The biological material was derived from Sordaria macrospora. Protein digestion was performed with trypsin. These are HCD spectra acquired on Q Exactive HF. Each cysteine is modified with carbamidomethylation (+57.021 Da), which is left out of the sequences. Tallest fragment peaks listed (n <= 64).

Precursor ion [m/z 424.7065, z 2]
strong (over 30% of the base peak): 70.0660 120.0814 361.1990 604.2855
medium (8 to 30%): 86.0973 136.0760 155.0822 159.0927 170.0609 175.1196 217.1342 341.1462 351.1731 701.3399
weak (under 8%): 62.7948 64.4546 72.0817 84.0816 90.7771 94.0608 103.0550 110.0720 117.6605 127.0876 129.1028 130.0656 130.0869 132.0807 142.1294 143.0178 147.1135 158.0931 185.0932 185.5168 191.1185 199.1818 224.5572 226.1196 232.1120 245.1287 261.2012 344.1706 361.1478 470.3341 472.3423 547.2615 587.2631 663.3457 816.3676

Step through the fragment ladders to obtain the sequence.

The precursor sits at m/z 424.7065 with charge 2+, so the neutral mass is 847.398 Da.

The y ions, taken from the C-terminus, build up from water plus a proton (19.018):
y1 175.1196: +156.1018 = R
y2 361.1990: +186.0794 = W
y? 547.2615: +186.0625 = possibly W, or A + D, or E + G (order not shown)
y? 604.2855: +57.0240 = G
y? 701.3399: +97.0544 = P
Delta mass, final y ion to intact peptide (MH+): 147.07 = F

Partial sequence: FPG[gap 186.0625]WR.

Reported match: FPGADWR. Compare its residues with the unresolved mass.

The gap of 186.0625 is AD, calculated 186.064.
Total: 847.398 Da calculated, 847.398 Da from the precursor.

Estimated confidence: high, 98%
Interpreted peaks: y1 = 175.1196; y2 = 361.1990; y4 = 547.2615; y5 = 604.2855; y6 = 701.3399; y6++ = 351.1731; b2 = 245.1287; y1-NH3 = 158.0931; y2-NH3 = 344.1706; y5-NH3 = 587.2631; a2 = 217.1342; internal-PG-CO = 127.0876; internal-PG = 155.0822; internal-PGA = 226.1196; internal-PGAD = 341.1462; P immonium = 70.0660; F immonium = 120.0814; W immonium = 159.0927